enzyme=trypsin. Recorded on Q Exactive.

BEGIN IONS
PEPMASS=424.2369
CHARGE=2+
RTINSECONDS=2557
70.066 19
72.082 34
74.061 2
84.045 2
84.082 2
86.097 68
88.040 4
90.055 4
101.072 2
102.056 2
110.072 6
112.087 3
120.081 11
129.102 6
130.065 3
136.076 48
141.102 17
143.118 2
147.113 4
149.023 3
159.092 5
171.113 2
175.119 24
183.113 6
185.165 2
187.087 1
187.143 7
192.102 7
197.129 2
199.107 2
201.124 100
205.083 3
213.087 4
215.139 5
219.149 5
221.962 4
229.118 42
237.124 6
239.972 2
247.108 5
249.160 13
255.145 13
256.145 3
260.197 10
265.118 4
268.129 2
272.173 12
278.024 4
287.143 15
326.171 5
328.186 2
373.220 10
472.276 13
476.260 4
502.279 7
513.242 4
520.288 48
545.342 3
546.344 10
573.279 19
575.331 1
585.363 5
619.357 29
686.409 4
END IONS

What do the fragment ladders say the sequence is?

With m/z 424.2369 and charge 2+, the precursor has a neutral mass of 846.459 Da.

The y-ion series, read from the C-terminus, with a start of 19.018 (water plus a proton):
y1 175.119: +156.101 = R
y2 272.173: +97.054 = P
y3 373.220: +101.047 = T
y4 520.288: +147.068 = F
y5 619.357: +99.069 = V
The whole peptide (MH+) lies 228.11 above the last y ion, matching maybe D + L/I, or E + V, or M + P; order not shown

The b ions, taken from the N-terminus, build up from a proton (1.007):
b2 229.118: +228.111 = maybe D + L/I, or E + V, or M + P; order not shown
b3 328.186: +99.068 = V

These steps get as far as [gap 228.111]VFTPR, leaving the gaps open.

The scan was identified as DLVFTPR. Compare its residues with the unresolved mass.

228.111 = DL (calculated 228.111)
The peptide's calculated mass is 846.460 Da.

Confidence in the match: 0.99
Peaks accounted for:
201.124: a2
86.097: imm L/I
520.288: y4
229.118: b2
72.082: imm V
619.357: y5
175.119: y1
70.066: imm P
255.145: y2-NH3
272.173: y2
120.081: imm F
373.220: y3
502.279: y4-H2O
88.040: a1
112.087: imm R-NH3
328.186: b3
171.113: int TP-CO
199.107: int TP
74.061: imm T